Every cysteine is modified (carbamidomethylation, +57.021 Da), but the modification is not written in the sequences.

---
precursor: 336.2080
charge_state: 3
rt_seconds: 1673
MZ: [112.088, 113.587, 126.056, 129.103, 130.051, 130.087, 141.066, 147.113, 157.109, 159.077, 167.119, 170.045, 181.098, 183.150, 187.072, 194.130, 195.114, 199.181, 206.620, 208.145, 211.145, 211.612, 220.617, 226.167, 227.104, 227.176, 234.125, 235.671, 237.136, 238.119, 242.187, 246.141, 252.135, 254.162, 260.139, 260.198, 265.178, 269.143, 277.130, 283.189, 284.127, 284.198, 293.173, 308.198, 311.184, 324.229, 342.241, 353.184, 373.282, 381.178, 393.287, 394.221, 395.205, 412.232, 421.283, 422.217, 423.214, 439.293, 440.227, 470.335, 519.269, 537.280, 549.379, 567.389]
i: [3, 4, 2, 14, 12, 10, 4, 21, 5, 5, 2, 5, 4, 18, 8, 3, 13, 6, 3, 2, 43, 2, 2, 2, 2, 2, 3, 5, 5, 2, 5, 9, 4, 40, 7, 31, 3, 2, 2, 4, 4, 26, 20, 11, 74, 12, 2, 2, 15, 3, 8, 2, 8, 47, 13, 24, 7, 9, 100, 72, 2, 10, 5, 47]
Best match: RPGEPPLIK
Conf.: 99%
PTMs: none
Chemical formula: C46H79N13O12
Precursor mass error: +5.0 ppm
Intensity explained: 87%
Protein: Cytochrome P450 7B1 (CYP7B1, O75881)
Position in protein: 42-50
Taxon: Homo sapiens
Neutral mass: 1005.602 Da
Stretches of unproven order: R1-P2
Annotation:
ion	m/z
b4	440.23
b3	311.18
y4	470.34
y5	567.39
a4	412.23
internal PL	211.15
b2	254.16
y2	260.20
y5²⁺	284.20
b4-H2O	422.22
y1	147.11
b3-H2O	293.17
internal PL-CO	183.15
y3	373.28
y1-H2O	129.10
internal PP	195.11
internal PPLI	421.28
internal PLI	324.23
internal PPL	308.20
b5	537.28
y1-NH3	130.09
internal GE	187.07
b5-H2O²⁺	260.14
internal LI-CO	199.18
y4²⁺	235.67
internal GE-CO	159.08
y2-H2O	242.19
b2-NH3	237.14
a3	283.19
internal PGE	284.13
immonium R-NH3	112.09
internal PGEP	381.18
b5²⁺	269.14
b4²⁺	220.62
internal LI	227.18
a2	226.17
internal PP-CO	167.12
internal EP	227.10
b4-H2O²⁺	211.61
b5-H2O	519.27

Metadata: The sample is from Homo sapiens. The protein sample was treated with trypsin for digestion. Frag. method: HCD.